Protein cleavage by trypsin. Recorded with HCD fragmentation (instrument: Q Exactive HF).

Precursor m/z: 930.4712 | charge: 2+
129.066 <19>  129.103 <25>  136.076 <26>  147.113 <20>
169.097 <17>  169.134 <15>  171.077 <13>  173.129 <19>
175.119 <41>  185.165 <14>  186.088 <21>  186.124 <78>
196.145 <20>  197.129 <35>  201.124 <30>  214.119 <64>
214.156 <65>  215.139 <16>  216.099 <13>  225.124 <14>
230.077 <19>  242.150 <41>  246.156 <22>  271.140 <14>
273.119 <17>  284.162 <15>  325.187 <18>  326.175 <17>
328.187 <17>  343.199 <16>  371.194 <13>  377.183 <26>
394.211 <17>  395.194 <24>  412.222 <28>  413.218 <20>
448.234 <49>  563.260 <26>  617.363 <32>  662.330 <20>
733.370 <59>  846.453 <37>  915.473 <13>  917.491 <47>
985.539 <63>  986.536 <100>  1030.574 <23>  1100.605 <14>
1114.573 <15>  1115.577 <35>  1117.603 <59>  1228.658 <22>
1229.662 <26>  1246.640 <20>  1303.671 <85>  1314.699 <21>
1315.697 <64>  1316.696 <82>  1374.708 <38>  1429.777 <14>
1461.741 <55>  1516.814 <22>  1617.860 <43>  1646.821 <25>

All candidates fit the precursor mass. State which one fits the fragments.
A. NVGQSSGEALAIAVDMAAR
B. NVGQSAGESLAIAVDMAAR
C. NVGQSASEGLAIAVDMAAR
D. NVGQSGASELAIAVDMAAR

It's B: NVGQSAGESLAIAVDMAAR. Matched b and y ions by option: 14 for A, 17 for B, 15 for C and 15 for D.

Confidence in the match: almost certain
Assigned peaks:
m/z 175.12: y1
m/z 186.12: a2
m/z 214.12: b2
m/z 216.10: int SAG
m/z 246.16: y2
m/z 271.14: b3
m/z 273.12: int GQS
m/z 448.23: y4
m/z 563.26: y5
m/z 662.33: y6
m/z 733.37: y7
m/z 846.45: y8
m/z 917.49: y9
m/z 1030.57: y10
m/z 1117.60: y11
m/z 1246.64: y12
m/z 1303.67: y13
m/z 1374.71: y14
m/z 1461.74: y15
m/z 1646.82: y17
Looks chimeric with: QITSISIEPGVDIEVTR (2+), giving b2 242.15, b3 343.20, y5 617.36, y9 985.54, y10 1114.57, y12 1314.70